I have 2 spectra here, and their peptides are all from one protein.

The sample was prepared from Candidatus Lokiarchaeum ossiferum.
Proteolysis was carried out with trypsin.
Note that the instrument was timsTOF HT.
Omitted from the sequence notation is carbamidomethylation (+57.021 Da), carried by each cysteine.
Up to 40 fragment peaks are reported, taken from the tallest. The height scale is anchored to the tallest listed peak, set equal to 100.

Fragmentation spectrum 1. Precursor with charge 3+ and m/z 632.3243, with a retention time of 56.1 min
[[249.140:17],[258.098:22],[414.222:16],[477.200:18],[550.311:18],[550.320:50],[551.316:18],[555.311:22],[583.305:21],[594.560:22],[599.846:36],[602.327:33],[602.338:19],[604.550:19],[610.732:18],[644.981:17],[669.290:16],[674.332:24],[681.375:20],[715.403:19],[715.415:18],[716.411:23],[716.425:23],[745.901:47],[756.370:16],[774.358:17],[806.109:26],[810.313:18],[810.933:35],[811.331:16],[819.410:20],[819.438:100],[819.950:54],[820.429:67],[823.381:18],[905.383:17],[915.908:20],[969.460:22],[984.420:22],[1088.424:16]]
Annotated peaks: 819.44 is y13^2 | 745.90 is y12^2 | 599.85 is y10^2 | 810.93 is y13-NH3^2 | 602.33 is y5 | 681.38 is y11^2 | 715.42 is y6 | 550.31 is y9^2
Interpretation: EQFEYVRDLLGQELR
Estimated confidence: almost certain

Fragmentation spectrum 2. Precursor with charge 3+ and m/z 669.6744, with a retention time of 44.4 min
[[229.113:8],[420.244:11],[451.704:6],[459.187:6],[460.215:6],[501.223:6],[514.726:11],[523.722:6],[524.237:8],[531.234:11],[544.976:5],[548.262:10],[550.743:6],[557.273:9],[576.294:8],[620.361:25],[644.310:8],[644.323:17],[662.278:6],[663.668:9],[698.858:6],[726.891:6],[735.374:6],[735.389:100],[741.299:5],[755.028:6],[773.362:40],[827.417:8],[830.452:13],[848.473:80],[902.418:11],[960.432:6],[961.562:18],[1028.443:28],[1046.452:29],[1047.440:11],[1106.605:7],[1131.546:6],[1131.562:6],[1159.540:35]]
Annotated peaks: 735.39 is y7 | 848.47 is y8 | 773.36 is b6 | 1159.54 is b10 | 1046.45 is b9 | 1028.44 is b9-H2O | 620.36 is y6 | 961.56 is y9 | 644.32 is b5 | 830.45 is y8-H2O | 531.23 is b4 | 902.42 is b7 | 514.73 is b9-H2O^2 | 420.24 is y4 | 663.67 is precursor-H2O^3 | 1131.55 is a10 | 451.70 is b7^2
Interpretation: VRDCIEEGSLIDSISVSK
Estimated confidence: almost certain

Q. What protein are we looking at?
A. 50S ribosomal protein L3 (NEF87_002719, A0ABY6HSF2).

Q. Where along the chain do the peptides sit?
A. EQFEYVRDLLGQELR (187-201), VRDCIEEGSLIDSISVSK (202-219).

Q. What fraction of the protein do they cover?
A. 33 of 350 residues, which is 9%.